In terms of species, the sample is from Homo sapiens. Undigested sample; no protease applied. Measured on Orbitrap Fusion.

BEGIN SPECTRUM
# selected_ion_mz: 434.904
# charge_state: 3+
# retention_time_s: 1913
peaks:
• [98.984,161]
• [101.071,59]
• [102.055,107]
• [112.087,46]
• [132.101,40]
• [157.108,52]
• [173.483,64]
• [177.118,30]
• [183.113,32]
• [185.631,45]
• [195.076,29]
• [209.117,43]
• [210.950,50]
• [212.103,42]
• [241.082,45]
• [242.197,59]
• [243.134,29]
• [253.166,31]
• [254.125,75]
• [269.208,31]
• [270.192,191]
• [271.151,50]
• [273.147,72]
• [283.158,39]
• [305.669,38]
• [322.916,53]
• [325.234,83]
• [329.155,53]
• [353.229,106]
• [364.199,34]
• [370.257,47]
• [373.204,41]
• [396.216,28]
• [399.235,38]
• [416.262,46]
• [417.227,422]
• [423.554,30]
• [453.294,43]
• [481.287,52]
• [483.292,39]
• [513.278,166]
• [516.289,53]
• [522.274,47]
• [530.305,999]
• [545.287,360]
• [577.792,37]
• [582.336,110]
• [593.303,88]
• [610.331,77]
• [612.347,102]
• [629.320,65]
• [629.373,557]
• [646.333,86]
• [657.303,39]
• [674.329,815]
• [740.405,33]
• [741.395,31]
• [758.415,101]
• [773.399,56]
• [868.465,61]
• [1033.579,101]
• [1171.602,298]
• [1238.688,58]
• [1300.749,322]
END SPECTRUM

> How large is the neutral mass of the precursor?
1301.690 Da [(m/z − 1.00728) × 3].

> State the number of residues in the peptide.
A total of 10 residues.

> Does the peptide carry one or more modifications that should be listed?
Yes. Modification(s): oxidation on M3.

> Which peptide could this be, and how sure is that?
RLM[+15.9949]QEVNRQL
Match confidence: near certain

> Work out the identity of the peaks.
101.071 is Imm-Q; 102.055 is Imm-E; 112.087 is Imm-R-NH3; 132.101 is y1; 209.117 is b3²⁺; 242.197 is a2; 243.134 is y2-NH3; 253.166 is b2-NH3; 270.192 is b2; 271.151 is int. NR; 273.147 is b4²⁺; 329.155 is b5-NH3²⁺; 353.229 is b3-CH4SO; 399.235 is y3-NH3; 416.262 is y3; 417.227 is b3; 481.287 is b4-CH4SO; 513.278 is y4-NH3; 522.274 is b8²⁺; 530.305 is y4; 545.287 is b4; 577.792 is b9-NH3²⁺; 610.331 is b5-CH4SO; 612.347 is y5-NH3; 629.373 is y5; 646.333 is a5; 657.303 is b5-NH3; 674.329 is b5; 740.405 is y6-H2O; 741.395 is y6-NH3; 758.415 is y6; 773.399 is b6; 868.465 is y7-H2O; 1171.602 is b9